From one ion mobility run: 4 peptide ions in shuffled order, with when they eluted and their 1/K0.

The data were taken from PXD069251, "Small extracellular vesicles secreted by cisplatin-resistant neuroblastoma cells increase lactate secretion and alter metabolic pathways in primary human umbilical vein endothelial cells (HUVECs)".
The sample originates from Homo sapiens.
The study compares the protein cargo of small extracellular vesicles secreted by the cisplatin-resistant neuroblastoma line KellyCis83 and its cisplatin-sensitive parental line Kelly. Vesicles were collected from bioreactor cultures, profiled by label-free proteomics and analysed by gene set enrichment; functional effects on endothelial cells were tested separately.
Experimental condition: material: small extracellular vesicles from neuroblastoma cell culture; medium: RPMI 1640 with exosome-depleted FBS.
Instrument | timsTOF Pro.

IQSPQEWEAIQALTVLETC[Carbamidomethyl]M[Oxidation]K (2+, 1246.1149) RT 53.0 min; 1/K0 = 1.297
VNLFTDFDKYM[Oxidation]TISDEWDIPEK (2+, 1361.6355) RT 50.4 min; 1/K0 = 1.316
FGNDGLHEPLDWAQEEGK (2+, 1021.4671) RT 33.5 min; 1/K0 = 1.143
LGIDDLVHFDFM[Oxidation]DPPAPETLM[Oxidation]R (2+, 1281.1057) RT 52.5 min; 1/K0 = 1.300